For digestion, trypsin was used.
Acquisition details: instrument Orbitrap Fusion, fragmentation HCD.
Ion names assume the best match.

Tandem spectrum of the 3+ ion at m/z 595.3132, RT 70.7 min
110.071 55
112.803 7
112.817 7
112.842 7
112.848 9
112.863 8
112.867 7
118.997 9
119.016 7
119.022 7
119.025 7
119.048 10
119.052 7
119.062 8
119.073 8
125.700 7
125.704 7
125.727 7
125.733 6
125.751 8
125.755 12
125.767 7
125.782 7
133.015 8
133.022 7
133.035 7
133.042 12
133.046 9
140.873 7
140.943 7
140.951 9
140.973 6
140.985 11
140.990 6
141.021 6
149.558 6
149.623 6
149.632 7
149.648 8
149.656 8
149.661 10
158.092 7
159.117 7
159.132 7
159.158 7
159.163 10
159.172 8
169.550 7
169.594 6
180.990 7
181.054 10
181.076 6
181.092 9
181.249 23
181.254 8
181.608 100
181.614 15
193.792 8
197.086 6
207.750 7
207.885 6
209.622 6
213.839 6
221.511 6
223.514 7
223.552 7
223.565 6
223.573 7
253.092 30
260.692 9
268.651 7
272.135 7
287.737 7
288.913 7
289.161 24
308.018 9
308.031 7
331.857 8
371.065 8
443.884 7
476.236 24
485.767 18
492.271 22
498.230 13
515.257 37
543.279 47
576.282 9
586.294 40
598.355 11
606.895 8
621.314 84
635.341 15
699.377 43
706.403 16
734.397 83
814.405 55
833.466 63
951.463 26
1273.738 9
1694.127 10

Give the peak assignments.
621.314 [b3]; 734.397 [b4]; 833.466 [b5]; 814.405 [y7]; 110.071 [H immonium]; 543.279 [b7++]; 699.377 [y6]; 586.294 [y5]; 515.257 [y4]; 253.092 [internal HD]; 951.463 [y8]; 476.236 [y8++]; 289.161 [y2]; 492.271 [b2]; 485.767 [b6++]; 706.403 [a4]; 635.341 [b9++]; 498.230 [y4-NH3]; 158.092 [y1-NH3]; 272.135 [y2-NH3]

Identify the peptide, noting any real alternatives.
(tmt)-FDEIVHDLAPENR
Posterior probability: 99%
Could also be: none

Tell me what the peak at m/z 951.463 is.
The signal at m/z 951.463 is annotated y8: the last 8 residues (HDLAPENR), charge 1+.

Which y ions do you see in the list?
y2, y4, y5, y6, y7 and y8.